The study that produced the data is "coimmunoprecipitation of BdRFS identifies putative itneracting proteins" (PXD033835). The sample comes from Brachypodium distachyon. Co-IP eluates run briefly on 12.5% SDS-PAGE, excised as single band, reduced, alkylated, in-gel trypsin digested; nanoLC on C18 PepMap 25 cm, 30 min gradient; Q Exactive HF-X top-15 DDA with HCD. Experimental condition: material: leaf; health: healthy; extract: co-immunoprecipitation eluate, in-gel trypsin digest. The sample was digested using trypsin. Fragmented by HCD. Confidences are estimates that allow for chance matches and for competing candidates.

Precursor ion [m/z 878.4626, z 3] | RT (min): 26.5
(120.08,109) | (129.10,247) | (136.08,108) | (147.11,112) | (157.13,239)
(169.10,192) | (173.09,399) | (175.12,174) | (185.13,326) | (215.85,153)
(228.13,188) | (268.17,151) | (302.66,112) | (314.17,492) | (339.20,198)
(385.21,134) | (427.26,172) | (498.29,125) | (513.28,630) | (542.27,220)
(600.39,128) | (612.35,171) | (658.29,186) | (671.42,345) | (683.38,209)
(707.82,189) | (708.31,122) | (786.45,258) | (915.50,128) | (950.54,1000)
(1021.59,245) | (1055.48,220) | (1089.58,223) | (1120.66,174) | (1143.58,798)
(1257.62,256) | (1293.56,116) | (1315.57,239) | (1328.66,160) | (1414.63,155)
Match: HVTGFPTEADMEVVVAPAVAVPPGSR
Probability: 0.90
Formula: C117H185N31O36S
Monoisotopic mass: 2632.3319 Da
Mass error: +12.9 ppm
Bonds covered: 11 of 25
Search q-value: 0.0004
Source protein: Enoyl reductase (ER) domain-containing protein (LOC100827217, I1ITI4)
Protein positions: 17-42
Stretches of unproven order: H1-F5, P6-D10, M11-E12, P17-V19, P22-S25
Peak labels:
120.08	immonium F
169.10	internal AP
175.12	y1
268.17	internal VAP
339.20	internal VAPA
513.28	y5
542.27	b5
612.35	y6
658.29	b12 2+
683.38	y7
707.82	b13 2+
950.54	y10
1021.59	y11
1055.48	b10
1120.66	y12
1315.57	b12
1414.63	b13
Further peaks fit a co-eluting peptide: AIELANPMENAGAALIR, 2+, precursor 877.47. Ions: b2 185.13, b3 314.17, b4 427.26, b5 498.29, y7 671.42